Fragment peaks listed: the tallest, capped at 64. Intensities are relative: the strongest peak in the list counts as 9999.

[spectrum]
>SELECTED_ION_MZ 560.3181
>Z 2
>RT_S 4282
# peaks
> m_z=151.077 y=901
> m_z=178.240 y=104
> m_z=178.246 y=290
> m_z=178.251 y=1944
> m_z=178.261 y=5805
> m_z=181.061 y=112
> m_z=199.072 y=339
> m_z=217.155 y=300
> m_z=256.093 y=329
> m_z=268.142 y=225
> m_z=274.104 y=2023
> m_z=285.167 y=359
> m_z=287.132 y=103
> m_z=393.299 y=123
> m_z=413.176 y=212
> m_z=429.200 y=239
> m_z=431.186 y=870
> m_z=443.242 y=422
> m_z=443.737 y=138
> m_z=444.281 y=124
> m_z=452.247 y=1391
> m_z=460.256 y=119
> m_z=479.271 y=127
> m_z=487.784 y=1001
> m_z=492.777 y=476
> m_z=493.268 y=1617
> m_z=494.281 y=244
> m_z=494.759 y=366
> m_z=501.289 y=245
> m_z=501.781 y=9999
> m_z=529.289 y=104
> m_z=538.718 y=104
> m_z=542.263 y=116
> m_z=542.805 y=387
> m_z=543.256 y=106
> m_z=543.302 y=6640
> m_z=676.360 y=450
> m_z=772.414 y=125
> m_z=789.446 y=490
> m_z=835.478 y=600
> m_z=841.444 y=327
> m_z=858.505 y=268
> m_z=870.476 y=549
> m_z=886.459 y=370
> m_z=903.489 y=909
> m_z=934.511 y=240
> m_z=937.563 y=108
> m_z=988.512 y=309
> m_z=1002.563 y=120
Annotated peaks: y2 +VV at 217.155, y4 +LN at 444.281, y7 +PFF at 835.478, b2 +QR at 285.167, b4 +PF at 529.289, b5 +F at 676.360, b6 +L at 789.446, b7 +N at 903.489, b7(2+) at 452.247, b8 +V at 1002.563, b8(2+) at 501.781, y8-NH3(2+) at 487.784, b2-NH3 at 268.142, b6-NH3 at 772.414, b7-NH3 at 886.459, b7-H2O(2+) at 443.242, b7-NH3(2+) at 443.737, b8-H2O(2+) at 492.777, b8-NH3(2+) at 493.268
Best hit: QRPFFLNVV
Chance of being right: 0.99
Monoisotopic mass: 1118.6237 Da
Matched intensity: 45%
Source protein: Glutathione hydrolase 5 proenzyme (GGT5, P36269)
Species: Homo sapiens
Residues whose order the peaks leave open: Q1-R2, P3-F4

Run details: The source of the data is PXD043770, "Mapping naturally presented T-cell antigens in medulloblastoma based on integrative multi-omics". The analysed material came from Homo sapiens. The sample: material: brain tumor tissue; clinical group: medulloblastoma; extract: HLA class I immunoprecipitation (W6/32). These are peptides measured without any protease digest. Instrument = Orbitrap Fusion Lumos; fragmentation = CID.